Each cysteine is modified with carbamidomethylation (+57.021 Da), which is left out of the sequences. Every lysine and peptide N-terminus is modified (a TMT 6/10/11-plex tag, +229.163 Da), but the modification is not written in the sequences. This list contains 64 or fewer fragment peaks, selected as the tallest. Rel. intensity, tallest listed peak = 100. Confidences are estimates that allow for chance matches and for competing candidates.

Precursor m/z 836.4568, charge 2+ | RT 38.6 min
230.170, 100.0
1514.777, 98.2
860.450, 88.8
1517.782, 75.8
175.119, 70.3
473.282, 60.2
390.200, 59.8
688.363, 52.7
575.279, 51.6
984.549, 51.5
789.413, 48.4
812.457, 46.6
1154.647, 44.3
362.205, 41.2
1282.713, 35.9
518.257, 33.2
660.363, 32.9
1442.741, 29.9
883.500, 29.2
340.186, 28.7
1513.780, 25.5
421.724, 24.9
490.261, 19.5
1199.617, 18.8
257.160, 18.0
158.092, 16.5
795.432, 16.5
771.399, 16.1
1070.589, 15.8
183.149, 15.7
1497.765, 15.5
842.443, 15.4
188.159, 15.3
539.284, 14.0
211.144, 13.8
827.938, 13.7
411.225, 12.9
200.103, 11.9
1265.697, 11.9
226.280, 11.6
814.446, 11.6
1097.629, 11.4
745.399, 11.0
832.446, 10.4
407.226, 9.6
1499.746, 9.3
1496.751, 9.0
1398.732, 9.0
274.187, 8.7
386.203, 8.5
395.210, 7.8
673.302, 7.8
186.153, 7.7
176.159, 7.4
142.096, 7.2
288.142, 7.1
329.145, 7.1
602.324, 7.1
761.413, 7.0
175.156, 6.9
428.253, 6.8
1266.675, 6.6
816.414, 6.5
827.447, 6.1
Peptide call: CQGITAPIEAQVR, probability 99%
Mods: only the fixed ones; Theoretical neutral mass: 1670.8977 Da; Precursor mass error: +0.8 ppm; Intensity explained: 71%; Bonds covered: 10 of 12; Source protein: RNA-binding protein 5 (RBM5, P52756); Precursor neutral mass: 1670.899 Da; Residues whose order the peaks leave open: P7-I8, A10-Q11
Labelled peaks: y(1)-NH3+ 158.092 | y(1)+ 175.119 | int. PI-CO 183.149 | int. AQ 200.103 | int. PI 211.144 | tag ion 230.170 | y(2)-NH3+ 257.160 | y(2)+ 274.187 | int. EAQ 329.145 | int. PIE 340.186 | a(1)+ 362.205 | b(1)+ 390.200 | int. APIE 411.225 | y(4)+ 473.282 | a(2)+ 490.261 | b(2)+ 518.257 | int. PIEAQ 539.284 | b(3)+ 575.279 | y(5)+ 602.324 | b(4)+ 688.363 | a(5)+ 761.413 | b(5)-H2O+ 771.399 | b(5)+ 789.413 | y(7)-NH3+ 795.432 | y(7)+ 812.457 | p-H2O++ 827.447 | p-NH3++ 827.938 | b(6)-H2O+ 842.443 | b(6)+ 860.450 | y(8)+ 883.500 | y(9)+ 984.549 | b(8)+ 1070.589 | y(10)+ 1097.629 | y(11)+ 1154.647 | b(9)+ 1199.617 | y(12)-NH3+ 1265.697 | y(12)+ 1282.713 | b(11)+ 1398.732

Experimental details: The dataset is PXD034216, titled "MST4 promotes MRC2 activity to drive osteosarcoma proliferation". Origin (species): Homo sapiens. Conditions of this sample: strain: SaOS-2; material: osteosarcoma cells; tmt mix: MST4 overexpression and empty vector control, three replicates each. The peptides come from proteins digested with trypsin. For these measurements the instrument was Orbitrap Fusion and fragmentation was done by HCD.